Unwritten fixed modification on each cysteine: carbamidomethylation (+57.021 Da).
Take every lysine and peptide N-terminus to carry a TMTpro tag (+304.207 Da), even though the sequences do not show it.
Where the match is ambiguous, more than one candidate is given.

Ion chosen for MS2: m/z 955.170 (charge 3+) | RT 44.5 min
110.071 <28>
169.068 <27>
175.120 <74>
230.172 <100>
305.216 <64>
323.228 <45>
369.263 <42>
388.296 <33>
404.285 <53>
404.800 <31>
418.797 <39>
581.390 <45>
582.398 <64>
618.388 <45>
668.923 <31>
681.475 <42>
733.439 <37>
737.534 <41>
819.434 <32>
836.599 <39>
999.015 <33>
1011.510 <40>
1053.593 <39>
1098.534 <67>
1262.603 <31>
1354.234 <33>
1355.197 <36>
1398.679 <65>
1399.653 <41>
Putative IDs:
* KVPTSNTEGGWSCSLAEYIR (prob. 0.90)
Modifications: only the fixed ones; Chemical formula: C113[13C]14H201N29[15N]4O39S; Calculated monoisotopic mass: 2862.4831 Da; Explained intensity: 45%; Source protein: E3 ubiquitin-protein ligase UBR4 (Ubr4, A2AN08); Observed mass: 2862.488 Da; Order taken from the database: P3-N6, G9-W11, C13-I19
Marked peaks:
- y1, 175.12
- whole tag, 305.22
- b1^2, 369.26
- b2^2, 418.80
- b6^2, 618.39
- b7^2, 668.92
- b8^2, 733.44
- b1, 737.53
- b2, 836.60
- y8, 1011.51
- y9, 1098.53
- y12, 1398.68

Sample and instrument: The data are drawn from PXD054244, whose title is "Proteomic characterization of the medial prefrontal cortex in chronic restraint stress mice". The sample originates from Mus musculus. Recorded for this sample: material: medial prefrontal cortex. Enzyme: trypsin. The instrument was Orbitrap Fusion Lumos.